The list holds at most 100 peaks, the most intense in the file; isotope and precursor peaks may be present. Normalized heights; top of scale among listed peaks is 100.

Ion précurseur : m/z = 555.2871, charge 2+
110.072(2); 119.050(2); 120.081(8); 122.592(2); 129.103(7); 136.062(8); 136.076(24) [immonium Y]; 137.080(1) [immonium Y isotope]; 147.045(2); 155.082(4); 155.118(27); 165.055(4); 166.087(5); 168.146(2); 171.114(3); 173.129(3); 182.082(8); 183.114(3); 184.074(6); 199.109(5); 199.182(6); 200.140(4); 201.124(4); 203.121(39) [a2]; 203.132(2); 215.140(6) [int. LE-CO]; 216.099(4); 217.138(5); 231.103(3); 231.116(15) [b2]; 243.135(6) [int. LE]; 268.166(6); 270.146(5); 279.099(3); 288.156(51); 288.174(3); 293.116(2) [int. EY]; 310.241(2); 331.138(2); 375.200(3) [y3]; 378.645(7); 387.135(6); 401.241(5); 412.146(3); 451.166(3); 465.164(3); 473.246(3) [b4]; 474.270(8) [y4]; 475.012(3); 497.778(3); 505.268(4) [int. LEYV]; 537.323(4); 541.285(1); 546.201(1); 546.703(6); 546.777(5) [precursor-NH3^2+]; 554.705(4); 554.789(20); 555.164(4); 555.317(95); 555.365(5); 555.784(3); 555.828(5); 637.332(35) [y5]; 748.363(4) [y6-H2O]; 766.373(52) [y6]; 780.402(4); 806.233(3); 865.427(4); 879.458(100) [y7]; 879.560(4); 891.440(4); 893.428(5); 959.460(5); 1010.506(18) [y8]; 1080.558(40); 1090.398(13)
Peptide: VMLEYVERA (99%)
PTMs: none
Explained intensity: 41%
Backbone bonds with an ion: 6 of 8
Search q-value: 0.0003
Source protein: Cullin-2 (CUL2, Q13617)
Protein positions: 25-33
Protein's organism: Homo sapiens
Measured neutral mass: 1108.560 Da

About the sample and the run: The sample derives from Homo sapiens. Sample details: material: primary tumor tissue (colon); clinical group: colorectal adenocarcinoma; extract: HLA class I peptides (W6/32 immunoprecipitation). Enzyme: none (no digestion step). The instrument used was Orbitrap Ascend.